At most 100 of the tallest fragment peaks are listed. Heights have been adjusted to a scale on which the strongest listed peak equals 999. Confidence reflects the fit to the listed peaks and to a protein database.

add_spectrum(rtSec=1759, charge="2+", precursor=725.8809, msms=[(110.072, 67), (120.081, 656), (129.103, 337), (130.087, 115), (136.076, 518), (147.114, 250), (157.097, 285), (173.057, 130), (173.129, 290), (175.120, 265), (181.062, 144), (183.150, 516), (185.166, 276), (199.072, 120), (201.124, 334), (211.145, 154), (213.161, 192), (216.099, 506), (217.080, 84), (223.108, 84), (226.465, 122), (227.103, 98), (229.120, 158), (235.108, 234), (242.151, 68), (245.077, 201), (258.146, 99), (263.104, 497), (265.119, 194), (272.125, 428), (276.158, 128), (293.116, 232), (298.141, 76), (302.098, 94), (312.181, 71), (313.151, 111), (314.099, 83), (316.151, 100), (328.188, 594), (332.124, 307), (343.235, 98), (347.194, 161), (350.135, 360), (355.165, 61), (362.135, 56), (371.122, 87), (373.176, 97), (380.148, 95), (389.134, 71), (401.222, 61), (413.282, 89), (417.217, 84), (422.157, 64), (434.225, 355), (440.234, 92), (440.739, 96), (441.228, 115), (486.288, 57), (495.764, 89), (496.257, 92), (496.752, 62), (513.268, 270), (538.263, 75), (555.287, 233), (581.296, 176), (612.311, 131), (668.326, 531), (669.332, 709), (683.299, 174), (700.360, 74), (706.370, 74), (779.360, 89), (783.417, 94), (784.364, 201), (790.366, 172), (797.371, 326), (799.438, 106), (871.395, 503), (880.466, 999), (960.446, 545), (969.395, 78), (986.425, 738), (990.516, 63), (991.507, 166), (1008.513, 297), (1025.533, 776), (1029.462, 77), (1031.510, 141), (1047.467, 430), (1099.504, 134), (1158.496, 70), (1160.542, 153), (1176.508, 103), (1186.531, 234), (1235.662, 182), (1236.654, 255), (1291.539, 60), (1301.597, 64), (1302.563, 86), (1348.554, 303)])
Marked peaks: 1025.533 y9 | 216.099 b2 | 129.103 y1-H2O | 1008.513 y9-NH3 | 513.268 y9(2+) | 147.114 y1 | 1235.662 y11 | 199.072 b2-NH3 | 130.087 y1-NH3 | 313.151 b3 | 799.438 y7 | 343.235 y3 | 700.360 y6
Assignment: SQPIPEVNNEPVK (90%)
Molecular formula: C63H103N17O22
Calculated monoisotopic mass: 1449.7464 Da
Precursor mass error: +0.6 ppm
Explained intensity: 15%
Backbone bonds with an ion: 7 of 12
Another precursor seems to contribute: VGDESYESFSAEK, charge 2, m/z 724.32; its peaks: 157.097 b2 | 272.125 b3 | 276.158 y2 | 347.194 y3 | 434.225 y4 | 581.296 y5 | 668.326 y6 | 797.371 y7 | 1047.467 y9 | 1176.508 y10 | 1291.539 y11 | 1348.554 y12

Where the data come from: For digestion, trypsin was used. Spectra were acquired by HCD fragmentation.